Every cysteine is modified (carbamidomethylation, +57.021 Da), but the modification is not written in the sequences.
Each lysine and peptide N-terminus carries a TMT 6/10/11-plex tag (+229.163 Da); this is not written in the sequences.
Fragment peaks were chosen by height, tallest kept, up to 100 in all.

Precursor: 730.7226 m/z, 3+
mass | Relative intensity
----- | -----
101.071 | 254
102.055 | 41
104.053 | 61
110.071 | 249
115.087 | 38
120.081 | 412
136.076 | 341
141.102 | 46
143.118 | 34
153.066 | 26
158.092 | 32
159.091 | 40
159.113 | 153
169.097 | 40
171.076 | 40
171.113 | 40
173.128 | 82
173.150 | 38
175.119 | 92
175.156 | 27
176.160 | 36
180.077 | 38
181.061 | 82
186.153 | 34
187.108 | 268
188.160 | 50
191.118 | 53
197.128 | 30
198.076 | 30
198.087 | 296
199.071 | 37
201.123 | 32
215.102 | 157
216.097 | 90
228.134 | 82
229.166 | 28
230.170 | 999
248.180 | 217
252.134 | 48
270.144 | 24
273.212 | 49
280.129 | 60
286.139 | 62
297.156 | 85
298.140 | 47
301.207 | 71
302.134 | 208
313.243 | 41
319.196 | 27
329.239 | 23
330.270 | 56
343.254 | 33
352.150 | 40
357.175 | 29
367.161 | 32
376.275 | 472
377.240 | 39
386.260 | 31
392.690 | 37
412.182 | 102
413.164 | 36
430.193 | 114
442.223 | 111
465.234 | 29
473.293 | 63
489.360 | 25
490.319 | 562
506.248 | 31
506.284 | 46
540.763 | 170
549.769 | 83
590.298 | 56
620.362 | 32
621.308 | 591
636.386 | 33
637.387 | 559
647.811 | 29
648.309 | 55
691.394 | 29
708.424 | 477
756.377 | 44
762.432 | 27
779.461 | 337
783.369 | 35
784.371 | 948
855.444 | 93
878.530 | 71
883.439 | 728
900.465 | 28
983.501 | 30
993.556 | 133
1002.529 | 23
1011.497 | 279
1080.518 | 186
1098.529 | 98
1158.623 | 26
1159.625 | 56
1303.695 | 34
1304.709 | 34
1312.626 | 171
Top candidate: FEDYVQSVDVAAFNK (high)
PTMs: only the fixed ones
Formula: C95[13C]8H154N20[15N]2O30
Theoretical neutral mass: 2189.1410 Da
Precursor error: +2.3 ppm
Matched intensity: 76%
Protein match: Eukaryotic translation elongation factor 1 delta a (guanine nucleotide exchange protein) (eef1da, I3JS42)
Residues: 435-449
Assignments:
  376.275 y1
  490.319 y2
  637.387 y3
  319.196 y3^2
  708.424 y4
  779.461 y5
  878.530 y6
  993.556 y7
  377.240 b1
  506.284 b2
  621.308 b3
  784.371 b4
  883.439 b5
  1011.497 b6
  1098.529 b7
  1312.626 b9
  473.293 y2-NH3
  620.362 y3-NH3
  691.394 y4-NH3
  762.432 y5-NH3
  1080.518 b7-H2O
  756.377 a4
  855.444 a5
  983.501 a6
  143.118 int(VA-CO)
  159.113 int(SV-CO)
  169.097 int(SV-H2O)
  171.113 int(VA)
  187.108 int(SV)
  198.087 int(QS-H2O)
  215.102 int(VD)
  216.097 int(QS)
  228.134 int(VQ)
  286.139 int(DVA)
  302.134 int(SVD)
  357.175 int(DVAA)
  430.193 int(QSVD)
  101.071 immonium Q
  102.055 immonium E
  120.081 immonium F
  136.076 immonium Y
  230.170 whole tag

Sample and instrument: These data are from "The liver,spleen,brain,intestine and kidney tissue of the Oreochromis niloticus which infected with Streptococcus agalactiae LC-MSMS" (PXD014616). The sample derives from Oreochromis niloticus niloticus. Sample details: fraction: 10. The proteins were cleaved with trypsin. Fragmentation by HCD; spectra measured on Q Exactive.